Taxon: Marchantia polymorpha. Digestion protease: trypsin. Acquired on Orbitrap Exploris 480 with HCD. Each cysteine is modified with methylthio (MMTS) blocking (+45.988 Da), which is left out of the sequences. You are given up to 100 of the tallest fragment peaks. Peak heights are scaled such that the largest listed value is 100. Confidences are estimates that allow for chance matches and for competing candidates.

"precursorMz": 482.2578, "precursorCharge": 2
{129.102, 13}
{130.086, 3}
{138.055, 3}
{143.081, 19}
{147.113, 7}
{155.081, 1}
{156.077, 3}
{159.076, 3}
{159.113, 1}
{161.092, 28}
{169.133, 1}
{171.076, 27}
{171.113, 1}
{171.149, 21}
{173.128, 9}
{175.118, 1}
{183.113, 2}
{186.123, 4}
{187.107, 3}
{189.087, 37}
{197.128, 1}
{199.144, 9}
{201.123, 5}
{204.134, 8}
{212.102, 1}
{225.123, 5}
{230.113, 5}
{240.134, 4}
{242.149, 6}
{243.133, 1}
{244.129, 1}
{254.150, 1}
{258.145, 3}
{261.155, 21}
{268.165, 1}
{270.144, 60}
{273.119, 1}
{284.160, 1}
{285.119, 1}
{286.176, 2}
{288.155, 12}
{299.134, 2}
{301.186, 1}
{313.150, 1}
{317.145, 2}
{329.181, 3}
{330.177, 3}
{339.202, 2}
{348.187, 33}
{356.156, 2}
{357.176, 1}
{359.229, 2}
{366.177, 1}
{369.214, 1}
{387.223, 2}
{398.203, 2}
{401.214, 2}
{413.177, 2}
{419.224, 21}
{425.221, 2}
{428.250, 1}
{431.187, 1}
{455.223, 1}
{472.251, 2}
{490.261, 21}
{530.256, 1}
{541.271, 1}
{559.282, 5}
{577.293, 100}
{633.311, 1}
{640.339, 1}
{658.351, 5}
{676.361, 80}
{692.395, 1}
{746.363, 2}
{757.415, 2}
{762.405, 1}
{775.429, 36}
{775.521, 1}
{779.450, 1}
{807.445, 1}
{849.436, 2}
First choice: STVVSAASGGK (prob. 99%)
Modified residues: none
Calculated monoisotopic mass: 962.5033 Da
Intensity explained: 91%
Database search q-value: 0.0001
Order not shown by the fragments: S1-T2
Marked peaks: 577.293 y7, 676.361 y8, 270.144 b3-H2O, 189.087 b2, 775.429 y9, 348.187 y4, 161.092 a2, 171.076 b2-H2O, 419.224 y5, 490.261 y6, 261.155 y3, 171.149 int(VV-CO), 143.081 int(AA), 129.102 y1-H2O, 288.155 b3, 173.128 int(TV-CO), 199.144 int(VV), 204.134 y2, 147.113 y1, 658.351 y8-H2O, 559.282 y7-H2O, 201.123 int(TV), 230.113 int(SAA), 240.134 int(VSA-H2O), 186.123 y2-H2O, 258.145 int(VSA), 159.076 int(SA), 130.086 y1-NH3, 329.181 int(VSAA), 330.177 y4-H2O, 187.107 y2-NH3, 757.415 y9-H2O, 401.214 y5-H2O, 387.223 b4, 472.251 y6-H2O, 359.229 a4, 183.113 int(TV-H2O), 317.145 int(SAAS), 286.176 int(VVS), 244.129 y3-NH3, 268.165 int(VVS-H2O), 273.119 int(ASGG), 212.102 int(SAA-H2O), 369.214 b4-H2O